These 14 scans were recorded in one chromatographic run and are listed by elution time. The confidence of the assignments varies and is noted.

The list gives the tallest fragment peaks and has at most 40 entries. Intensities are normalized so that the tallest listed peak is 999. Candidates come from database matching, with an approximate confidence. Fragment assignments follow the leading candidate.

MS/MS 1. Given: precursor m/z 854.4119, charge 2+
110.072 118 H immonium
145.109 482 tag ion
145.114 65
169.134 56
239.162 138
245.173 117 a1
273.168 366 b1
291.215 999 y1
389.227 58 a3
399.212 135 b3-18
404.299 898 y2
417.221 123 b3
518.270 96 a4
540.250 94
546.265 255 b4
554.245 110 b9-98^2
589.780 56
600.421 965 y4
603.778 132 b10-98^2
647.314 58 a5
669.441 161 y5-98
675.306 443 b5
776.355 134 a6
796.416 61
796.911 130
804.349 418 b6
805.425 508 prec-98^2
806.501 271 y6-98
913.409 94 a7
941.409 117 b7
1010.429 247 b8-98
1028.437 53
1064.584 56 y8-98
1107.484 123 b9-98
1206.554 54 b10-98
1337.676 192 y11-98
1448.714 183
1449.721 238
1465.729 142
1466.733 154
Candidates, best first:
1. (itraq4)-QGSEEEHS(ph)PVLK(itraq4) | 99%

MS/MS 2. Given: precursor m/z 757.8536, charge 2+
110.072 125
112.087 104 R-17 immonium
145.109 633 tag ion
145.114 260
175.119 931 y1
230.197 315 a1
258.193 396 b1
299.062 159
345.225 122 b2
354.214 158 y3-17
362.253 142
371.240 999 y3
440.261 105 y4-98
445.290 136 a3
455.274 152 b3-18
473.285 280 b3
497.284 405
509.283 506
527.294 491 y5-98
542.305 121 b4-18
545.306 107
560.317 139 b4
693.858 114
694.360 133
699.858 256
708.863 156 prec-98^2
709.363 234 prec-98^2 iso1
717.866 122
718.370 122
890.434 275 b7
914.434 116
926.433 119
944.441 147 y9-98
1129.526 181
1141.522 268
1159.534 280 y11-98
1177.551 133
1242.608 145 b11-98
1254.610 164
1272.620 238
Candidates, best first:
1. (itraq4)-LSQSSQDSS(ph)PVR | 98%

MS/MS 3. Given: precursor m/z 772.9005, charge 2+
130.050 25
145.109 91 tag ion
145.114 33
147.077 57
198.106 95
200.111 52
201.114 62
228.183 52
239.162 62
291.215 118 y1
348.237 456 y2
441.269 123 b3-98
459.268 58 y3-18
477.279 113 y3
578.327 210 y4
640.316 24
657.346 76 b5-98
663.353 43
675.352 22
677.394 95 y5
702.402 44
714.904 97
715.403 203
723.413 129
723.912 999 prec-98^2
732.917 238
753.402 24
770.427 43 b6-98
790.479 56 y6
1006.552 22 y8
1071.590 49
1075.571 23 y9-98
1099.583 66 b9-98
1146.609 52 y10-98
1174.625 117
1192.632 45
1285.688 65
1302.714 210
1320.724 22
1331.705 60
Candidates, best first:
1. (itraq4)-RAS(ph)SEIVTEGK(itraq4) | 95%

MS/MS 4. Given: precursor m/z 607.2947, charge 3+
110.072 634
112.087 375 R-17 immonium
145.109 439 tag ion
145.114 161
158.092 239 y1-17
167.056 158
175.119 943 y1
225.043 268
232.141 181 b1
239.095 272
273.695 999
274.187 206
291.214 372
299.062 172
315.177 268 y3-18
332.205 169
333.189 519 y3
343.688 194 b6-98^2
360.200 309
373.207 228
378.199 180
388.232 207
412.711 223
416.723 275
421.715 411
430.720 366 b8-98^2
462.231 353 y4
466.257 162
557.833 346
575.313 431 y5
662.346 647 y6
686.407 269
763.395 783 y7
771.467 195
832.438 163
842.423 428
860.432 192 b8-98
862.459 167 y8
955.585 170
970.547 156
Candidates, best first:
1. (itraq4)-SRTAS(ph)GSSVTSLEGTR | 75%
2. (itraq4)-SRT(ph)ASGSSVTSLEGTR | 15%

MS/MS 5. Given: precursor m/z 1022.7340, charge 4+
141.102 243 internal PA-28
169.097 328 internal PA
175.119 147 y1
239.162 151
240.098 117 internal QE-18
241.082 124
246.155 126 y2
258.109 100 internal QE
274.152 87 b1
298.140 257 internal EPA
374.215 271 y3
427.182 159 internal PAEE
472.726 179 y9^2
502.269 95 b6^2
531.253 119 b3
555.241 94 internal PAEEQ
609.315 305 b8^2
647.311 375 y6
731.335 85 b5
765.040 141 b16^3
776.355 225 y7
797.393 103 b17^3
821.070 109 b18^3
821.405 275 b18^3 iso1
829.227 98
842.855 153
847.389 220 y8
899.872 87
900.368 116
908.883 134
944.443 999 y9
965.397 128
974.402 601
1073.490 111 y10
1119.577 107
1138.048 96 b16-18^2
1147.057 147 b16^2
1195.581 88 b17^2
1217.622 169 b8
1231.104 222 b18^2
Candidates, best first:
1. (itraq4)-EQEAEK(itraq4)VDEEEGEK(itraq4)TEPAPAEEQEPAEGTDQAR | 99%

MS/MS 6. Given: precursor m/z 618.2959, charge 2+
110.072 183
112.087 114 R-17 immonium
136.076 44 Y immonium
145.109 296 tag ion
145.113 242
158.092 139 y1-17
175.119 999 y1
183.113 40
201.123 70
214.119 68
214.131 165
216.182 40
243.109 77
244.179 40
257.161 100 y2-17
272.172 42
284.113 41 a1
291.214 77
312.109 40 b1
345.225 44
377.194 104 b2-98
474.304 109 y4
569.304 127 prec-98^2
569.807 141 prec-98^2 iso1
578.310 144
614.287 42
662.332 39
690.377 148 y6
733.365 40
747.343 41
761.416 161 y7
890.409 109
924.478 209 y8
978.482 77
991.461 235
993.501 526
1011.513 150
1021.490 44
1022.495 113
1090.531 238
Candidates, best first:
1. (itraq4)-S(ph)YASETVVR | 99%

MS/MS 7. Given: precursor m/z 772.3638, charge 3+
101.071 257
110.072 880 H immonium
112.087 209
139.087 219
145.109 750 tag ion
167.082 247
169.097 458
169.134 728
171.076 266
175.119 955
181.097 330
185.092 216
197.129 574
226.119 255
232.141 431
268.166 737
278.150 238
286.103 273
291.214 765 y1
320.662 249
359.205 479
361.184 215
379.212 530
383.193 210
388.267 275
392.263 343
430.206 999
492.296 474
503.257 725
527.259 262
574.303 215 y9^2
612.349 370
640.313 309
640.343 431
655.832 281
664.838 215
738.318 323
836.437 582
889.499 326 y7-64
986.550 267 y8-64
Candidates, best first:
1. (ac)-SSDTS(ph)PAVVTTPPPPSM(ox)PHK(itraq4) | 30%
2. (ac)-SSDTSPAVVTT(ph)PPPPSM(ox)PHK(itraq4) | 15%

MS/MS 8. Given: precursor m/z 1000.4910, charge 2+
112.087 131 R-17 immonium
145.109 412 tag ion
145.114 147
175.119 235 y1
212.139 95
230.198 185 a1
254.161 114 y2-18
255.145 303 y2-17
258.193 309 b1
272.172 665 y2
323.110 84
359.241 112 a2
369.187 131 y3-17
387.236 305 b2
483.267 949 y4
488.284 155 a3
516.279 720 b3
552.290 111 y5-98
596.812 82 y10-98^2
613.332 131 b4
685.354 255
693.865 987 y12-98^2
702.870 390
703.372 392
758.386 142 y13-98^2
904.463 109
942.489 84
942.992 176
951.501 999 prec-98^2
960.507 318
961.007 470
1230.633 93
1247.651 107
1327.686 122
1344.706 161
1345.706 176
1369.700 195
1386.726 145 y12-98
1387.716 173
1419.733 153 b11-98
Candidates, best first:
1. (itraq4)-LEEPPELNRQS(ph)PNPR | 99%

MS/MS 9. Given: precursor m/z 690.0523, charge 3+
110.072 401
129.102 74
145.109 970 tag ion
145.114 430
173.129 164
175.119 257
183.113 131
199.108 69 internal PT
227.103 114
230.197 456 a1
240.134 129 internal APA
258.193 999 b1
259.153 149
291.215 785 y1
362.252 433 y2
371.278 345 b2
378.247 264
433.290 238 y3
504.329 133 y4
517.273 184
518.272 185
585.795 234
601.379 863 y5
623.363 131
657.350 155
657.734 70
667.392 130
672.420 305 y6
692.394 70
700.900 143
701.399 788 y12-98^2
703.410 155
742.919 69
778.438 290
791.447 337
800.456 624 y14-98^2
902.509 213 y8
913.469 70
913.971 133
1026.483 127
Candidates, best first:
1. (itraq4)-IIPTS(ph)ASK(itraq4)TEAPAAAK(itraq4) | 60%
2. (itraq4)-IIPT(ph)SASK(itraq4)TEAPAAAK(itraq4) | 25%
3. (itraq4)-IIPTSAS(ph)K(itraq4)TEAPAAAK(itraq4) | 15%

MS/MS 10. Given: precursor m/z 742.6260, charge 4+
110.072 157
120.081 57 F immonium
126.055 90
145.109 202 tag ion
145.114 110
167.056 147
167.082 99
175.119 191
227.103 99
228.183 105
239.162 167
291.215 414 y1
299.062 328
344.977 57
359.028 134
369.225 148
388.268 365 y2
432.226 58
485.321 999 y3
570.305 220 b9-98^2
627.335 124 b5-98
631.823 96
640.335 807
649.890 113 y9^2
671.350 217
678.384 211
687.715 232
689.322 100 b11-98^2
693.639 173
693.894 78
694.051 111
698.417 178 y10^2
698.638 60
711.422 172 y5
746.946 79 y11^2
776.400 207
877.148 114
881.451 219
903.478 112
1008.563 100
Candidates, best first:
1. (itraq4)-AAS(ph)RDQLRDAS(ph)PPPAFK(itraq4)PEPPK(itraq4) | 90%

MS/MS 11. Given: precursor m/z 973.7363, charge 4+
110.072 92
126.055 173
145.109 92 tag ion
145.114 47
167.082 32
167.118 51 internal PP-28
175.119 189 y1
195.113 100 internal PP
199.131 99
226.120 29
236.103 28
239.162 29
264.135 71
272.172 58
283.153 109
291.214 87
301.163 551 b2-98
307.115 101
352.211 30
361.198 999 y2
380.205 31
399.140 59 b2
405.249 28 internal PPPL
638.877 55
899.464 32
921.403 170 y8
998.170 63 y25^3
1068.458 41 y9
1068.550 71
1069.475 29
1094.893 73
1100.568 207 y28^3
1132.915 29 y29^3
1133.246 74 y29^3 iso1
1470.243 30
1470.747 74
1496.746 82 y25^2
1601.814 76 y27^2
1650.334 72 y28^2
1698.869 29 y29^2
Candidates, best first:
1. (itraq4)-SS(ph)PPPPLPAEERPGTK(itraq4)GPETASK(itraq4)FPSSSSDWR | 65%
2. (itraq4)-S(ph)SPPPPLPAEERPGTK(itraq4)GPETASK(itraq4)FPSSSSDWR | 20%

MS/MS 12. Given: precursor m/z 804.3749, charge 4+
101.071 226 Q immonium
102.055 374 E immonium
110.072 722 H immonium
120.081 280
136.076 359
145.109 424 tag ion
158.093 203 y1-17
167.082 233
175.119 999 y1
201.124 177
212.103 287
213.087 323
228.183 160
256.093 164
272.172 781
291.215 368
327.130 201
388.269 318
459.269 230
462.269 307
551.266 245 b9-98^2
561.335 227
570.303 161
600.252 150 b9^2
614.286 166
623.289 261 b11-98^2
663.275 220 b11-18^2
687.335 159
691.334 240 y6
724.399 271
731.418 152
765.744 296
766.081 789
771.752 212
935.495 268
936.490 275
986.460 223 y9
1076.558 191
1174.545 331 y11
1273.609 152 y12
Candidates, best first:
1. (itraq4)-MRNSQS(ph)GVDSGIGESVLVSTGTHTVNSDR | 55%
2. (itraq4)-MRNS(ph)QSGVDSGIGESVLVSTGTHTVNSDR | 35%

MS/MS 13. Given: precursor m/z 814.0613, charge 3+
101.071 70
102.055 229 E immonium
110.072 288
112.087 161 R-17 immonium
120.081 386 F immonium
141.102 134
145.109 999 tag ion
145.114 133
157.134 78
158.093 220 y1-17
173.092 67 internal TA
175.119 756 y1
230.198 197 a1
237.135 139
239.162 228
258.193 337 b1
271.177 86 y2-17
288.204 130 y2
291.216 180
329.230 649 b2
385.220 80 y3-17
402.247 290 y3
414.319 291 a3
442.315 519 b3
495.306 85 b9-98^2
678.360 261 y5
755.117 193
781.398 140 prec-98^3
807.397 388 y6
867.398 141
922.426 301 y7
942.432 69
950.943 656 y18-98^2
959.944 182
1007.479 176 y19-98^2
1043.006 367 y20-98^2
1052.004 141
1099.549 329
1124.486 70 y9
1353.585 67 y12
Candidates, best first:
1. (itraq4)-IALPAPRGS(ph)GTASDDEFENLR | 98%

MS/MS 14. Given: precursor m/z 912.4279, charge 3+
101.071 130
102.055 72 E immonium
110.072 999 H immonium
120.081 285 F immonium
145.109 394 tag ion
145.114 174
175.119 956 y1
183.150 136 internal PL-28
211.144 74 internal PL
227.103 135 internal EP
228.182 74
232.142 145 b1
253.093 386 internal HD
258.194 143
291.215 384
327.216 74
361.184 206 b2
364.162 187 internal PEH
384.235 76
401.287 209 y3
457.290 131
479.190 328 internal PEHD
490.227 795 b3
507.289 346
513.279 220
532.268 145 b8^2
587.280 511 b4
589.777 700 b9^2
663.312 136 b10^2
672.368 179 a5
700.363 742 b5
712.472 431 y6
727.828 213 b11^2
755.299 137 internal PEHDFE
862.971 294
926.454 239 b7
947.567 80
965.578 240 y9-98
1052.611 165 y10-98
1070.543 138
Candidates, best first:
1. (itraq4)-SEEPLPEHDFEMSPSS(ph)PTLLLR | 80%
2. (itraq4)-SEEPLPEHDFEMSPS(ph)SPTLLLR | 15%

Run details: The sample under study is from Mus musculus. Protease used: trypsin. Data acquired on Q Exactive.